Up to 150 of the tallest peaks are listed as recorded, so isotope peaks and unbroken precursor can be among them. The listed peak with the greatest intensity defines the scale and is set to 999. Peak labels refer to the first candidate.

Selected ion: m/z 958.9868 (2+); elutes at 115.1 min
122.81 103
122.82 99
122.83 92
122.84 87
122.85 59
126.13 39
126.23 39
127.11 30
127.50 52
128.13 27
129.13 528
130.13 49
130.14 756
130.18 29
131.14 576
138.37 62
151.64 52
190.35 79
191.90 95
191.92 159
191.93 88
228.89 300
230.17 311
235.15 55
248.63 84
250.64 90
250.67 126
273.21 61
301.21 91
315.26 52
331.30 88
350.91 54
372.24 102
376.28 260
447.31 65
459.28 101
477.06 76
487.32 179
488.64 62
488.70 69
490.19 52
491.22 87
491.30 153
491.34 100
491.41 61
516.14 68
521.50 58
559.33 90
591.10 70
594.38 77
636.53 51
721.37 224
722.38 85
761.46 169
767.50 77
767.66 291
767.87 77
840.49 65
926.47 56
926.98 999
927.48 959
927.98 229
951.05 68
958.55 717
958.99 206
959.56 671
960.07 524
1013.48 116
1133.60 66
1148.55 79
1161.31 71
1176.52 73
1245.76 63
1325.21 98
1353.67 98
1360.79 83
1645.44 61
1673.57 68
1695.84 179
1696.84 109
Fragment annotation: y(1) +K(+229.16) = 376.28, y(2) +A = 447.31, y(3) +F = 594.38, b(1) +(+229.16)-A = 301.21, b(2) +A = 372.24, b(3) +S = 459.28, b(5) +FD = 721.37, b(7) +YE = 1013.48, y(5)-CH4SO = 840.49, a(1) = 273.21, p-CH4SO++ = 926.98, intact tag = 230.17, reporter = 126.13, reporter = 128.13, reporter = 129.13, reporter = 130.13, reporter = 130.14, reporter = 131.14, b(5) isotope = 722.38, p-CH4SO++ isotope = 927.48, p-CH4SO++ 2nd isotope = 927.98
Match: (+229.16)-AASFDYEYM(+15.99)FAK(+229.16)
Conf.: 90%
PTMs: a TMT 6/10/11-plex tag on the N-terminus, oxidation on M9 and a TMT 6/10/11-plex tag on K12; Elemental formula: C84[13C]8H131N15[15N]2O25S; Theoretical neutral mass: 1915.9432 Da; Intensity explained: 45%; Backbone bonds with an ion: 8 of 11; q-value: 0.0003; Precursor neutral mass: 1915.959 Da

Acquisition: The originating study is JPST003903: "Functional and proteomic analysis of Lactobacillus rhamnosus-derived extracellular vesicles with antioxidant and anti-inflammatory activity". Material from Lacticaseibacillus rhamnosus was analysed. Recorded for this sample: strain: BS-Pro-8 (KCTC 15876BP); material: bacterial vesicles (extracellular vesicles and cell-derived vesicles, pooled); method: TMT 6-plex, nano-LC C18, Orbitrap Exploris 480; tmt channels: extracellular vesicles and cell-derived vesicles. Digestion protease: trypsin. The fragmentation method was HCD.